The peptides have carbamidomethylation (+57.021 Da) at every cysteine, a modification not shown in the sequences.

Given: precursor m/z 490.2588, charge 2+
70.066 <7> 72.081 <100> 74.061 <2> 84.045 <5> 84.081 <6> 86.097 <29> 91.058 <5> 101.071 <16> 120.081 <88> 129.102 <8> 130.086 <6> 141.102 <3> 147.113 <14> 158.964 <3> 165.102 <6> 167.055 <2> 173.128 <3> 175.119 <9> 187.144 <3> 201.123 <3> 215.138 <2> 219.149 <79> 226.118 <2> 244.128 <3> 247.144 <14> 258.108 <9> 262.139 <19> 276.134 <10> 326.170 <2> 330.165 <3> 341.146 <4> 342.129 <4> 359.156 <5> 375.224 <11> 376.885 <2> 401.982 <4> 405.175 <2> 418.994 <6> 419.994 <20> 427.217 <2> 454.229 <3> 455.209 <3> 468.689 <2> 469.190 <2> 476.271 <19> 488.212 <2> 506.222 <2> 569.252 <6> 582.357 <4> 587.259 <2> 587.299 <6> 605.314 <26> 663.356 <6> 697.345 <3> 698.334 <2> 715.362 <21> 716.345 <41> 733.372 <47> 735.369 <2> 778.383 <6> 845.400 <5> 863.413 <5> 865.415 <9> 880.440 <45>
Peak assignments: immonium V = 72.08 | immonium T = 74.06 | immonium E-H2O = 84.05 | immonium K-NH3 = 84.08 | immonium L/I = 86.10 | immonium Q = 101.07 | immonium F = 120.08 | y1-H2O = 129.10 | y1-NH3 = 130.09 | y1 = 147.11 | internal TL-CO = 187.14 | internal TL = 215.14 | a2 = 219.15 | y2-H2O = 244.13 | b2 = 247.14 | internal QE = 258.11 | y2 = 262.14 | internal FQ = 276.13 | internal TLD = 330.17 | internal QET-H2O = 341.15 | internal QET = 359.16 | y3 = 375.22 | internal FQE = 405.18 | y4 = 476.27 | internal FQET = 506.22 | y5-H2O = 587.30 | y5 = 605.31 | y6-H2O = 715.36 | y6-NH3 = 716.35 | y6 = 733.37 | y7-NH3 = 863.41 | y7 = 880.44
Candidates, best first: {"VFQETLDK": "near certain, 99%"}
PTMs: none | Formula: C44H70N10O15 | Mass error: +0.9 ppm | Matched intensity: 82% | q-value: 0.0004 | Species: Nitrososphaera viennensis | Neutral mass: 978.503 Da | Order not shown by the fragments: none

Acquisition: The origin of the sample is Nitrososphaera viennensis EN76. The sample: strain: EN76; material: membrane fraction; medium: freshwater medium with ammonium chloride and pyruvate; setting: continuous bioreactor culture; extract: n-dodecyl-beta-D-maltoside solubilised membrane proteins, gel bands. Proteins were proteolysed with trypsin. Instrument = Q Exactive HF. Fragments with a clear isotope pattern were recalculated as singly charged ions.